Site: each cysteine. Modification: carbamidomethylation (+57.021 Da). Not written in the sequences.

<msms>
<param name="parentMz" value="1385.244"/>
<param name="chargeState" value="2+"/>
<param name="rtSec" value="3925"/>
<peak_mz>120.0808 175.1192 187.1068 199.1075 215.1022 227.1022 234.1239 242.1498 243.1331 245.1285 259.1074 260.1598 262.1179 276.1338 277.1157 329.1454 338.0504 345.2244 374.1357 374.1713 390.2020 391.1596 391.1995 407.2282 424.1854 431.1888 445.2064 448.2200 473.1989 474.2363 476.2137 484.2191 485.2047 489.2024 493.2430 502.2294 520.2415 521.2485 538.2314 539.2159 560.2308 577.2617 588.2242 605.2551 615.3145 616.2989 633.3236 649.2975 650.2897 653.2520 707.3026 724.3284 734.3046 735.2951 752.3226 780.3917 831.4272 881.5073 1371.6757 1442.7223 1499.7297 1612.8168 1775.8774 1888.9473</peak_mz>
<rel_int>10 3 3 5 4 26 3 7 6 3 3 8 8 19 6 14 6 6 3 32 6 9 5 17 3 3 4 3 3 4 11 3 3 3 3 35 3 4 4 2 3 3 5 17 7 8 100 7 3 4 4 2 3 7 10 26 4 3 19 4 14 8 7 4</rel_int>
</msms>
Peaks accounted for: 175.1192 (y(1)), 242.1498 (b(2)), 345.2244 (y(3)), 831.4272 (y(7)), 881.5073 (b(8)), 1371.6757 (y(13)), 1442.7223 (y(14)), 1499.7297 (y(15)), 1612.8168 (y(16)), 1775.8774 (y(17)), 1888.9473 (y(18))
Putative peptide: LQVGQELLLYLGAPGAISDLEEDLGR
Confidence in the match: good
Calculated monoisotopic mass: 2768.4596 Da; Explained intensity: 14%; Observed mass: 2768.473 Da

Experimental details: The specimen is from Homo sapiens. Sample conditions: strain: HEK293T; material: cells; genotype: overexpression of Flag-CaMKK2; treatment: pull-down with bait Flag-CaMKK2; extract: anti-Flag immunoprecipitate. Enzyme: trypsin. Instrument: Q Exactive, HCD.